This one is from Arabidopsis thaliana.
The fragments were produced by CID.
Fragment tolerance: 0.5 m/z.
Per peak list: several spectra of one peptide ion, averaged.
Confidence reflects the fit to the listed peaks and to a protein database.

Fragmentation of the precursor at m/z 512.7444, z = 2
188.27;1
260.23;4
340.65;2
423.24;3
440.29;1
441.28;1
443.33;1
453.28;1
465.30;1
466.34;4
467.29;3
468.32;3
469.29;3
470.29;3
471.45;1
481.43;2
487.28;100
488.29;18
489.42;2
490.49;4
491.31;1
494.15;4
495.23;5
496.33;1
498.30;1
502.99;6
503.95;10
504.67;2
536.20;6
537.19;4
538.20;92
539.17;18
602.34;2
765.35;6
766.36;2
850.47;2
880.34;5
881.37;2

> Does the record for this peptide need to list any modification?
Yes, it is modified: an iTRAQ 4-plex tag on the N-terminus.

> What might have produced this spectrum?
- (itraq4)-DYDPTNR (confidence 0.95)

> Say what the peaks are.
260.23 b1+; 423.24 b2+; 470.29 y4-NH3+; 471.45 y4-NH3+ iso1; 487.28 y4+; 488.29 y4+ iso1; 503.95 precursor-H2O++; 538.20 b3+; 539.17 b3+ iso1; 765.35 y6+; 766.36 y6+ iso1

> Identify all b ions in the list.
b1, b2 and b3.

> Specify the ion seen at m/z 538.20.
The peak at m/z 538.20 is the ion b3+, which here means the first 3 residues (DYD), charge 1+.

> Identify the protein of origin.
Photosystem I P700 chlorophyll a apoprotein A1 (psaA, P56766), residues 413 to 419.